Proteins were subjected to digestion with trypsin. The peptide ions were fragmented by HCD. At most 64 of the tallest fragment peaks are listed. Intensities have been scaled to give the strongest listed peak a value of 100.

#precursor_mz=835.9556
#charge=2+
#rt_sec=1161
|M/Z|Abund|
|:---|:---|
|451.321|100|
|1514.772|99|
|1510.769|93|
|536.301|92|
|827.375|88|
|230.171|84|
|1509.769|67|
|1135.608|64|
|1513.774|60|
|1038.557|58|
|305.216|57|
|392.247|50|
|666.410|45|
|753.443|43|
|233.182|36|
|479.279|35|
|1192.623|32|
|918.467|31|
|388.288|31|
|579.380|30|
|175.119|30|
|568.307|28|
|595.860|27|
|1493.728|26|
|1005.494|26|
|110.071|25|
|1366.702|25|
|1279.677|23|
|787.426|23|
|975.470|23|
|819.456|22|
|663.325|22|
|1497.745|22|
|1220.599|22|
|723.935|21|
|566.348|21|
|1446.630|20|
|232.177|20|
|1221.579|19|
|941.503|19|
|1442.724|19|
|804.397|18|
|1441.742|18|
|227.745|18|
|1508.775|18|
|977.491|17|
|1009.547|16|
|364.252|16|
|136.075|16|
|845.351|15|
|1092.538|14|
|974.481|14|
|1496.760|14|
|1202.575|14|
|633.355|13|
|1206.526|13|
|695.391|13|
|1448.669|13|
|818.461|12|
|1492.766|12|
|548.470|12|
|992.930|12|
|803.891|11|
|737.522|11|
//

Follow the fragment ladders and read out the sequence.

From precursor m/z 835.9556 and charge 2+, the neutral mass comes to 1669.897 Da.

The y series goes from the C-terminus, and its starting value is water plus a proton (19.018):
y1 451.321: +432.303 = K(+304.21)
y2 579.380: +128.059 = Q
y3 666.410: +87.030 = S
y4 753.443: +87.033 = S
y6 941.503: +188.060 = possibly G + M, or S + T
y7 1038.557: +97.054 = P
y8 1135.608: +97.051 = P
y9 1192.623: +57.015 = G
Taking the last y ion from MH+ leaves 478.28 = perhaps S + S, after taking off the terminal +304.21

From the N-terminus, the b series, with one proton (1.007) as its origin:
b1 392.247: +391.240 = S with the terminal +304.21
b2 479.279: +87.032 = S
b3 536.301: +57.022 = G
b4 633.355: +97.054 = P
b6 787.426: +154.071 = possibly G + P
b7 918.467: +131.041 = M
b8 1005.494: +87.027 = S
b9 1092.538: +87.044 = S
b10 1220.599: +128.061 = Q
Remaining mass between the last b ion and MH+ - H2O: 432.29 = K(+304.21)

Given the precursor mass, the b ion at 787.426 and the y ion at 941.503 break bonds that are 57.02 apart: G

Matched peptide: [+304.2071]-SSGPPGMSSQK[+304.2071]. Calculated mass: 1669.895 Da.

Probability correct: 0.99
Explained peaks:
305.216,cleaved tag
364.252,a1
392.247,b1
451.321,y1
479.279,b2
536.301,b3
568.307,y8++
579.380,y2
633.355,b4
666.410,y3
753.443,y4
787.426,b6
918.467,b7
941.503,y6
1005.494,b8
1038.557,y7
1092.538,b9
1135.608,y8
1192.623,y9
1202.575,b10-H2O
1220.599,b10
1279.677,y10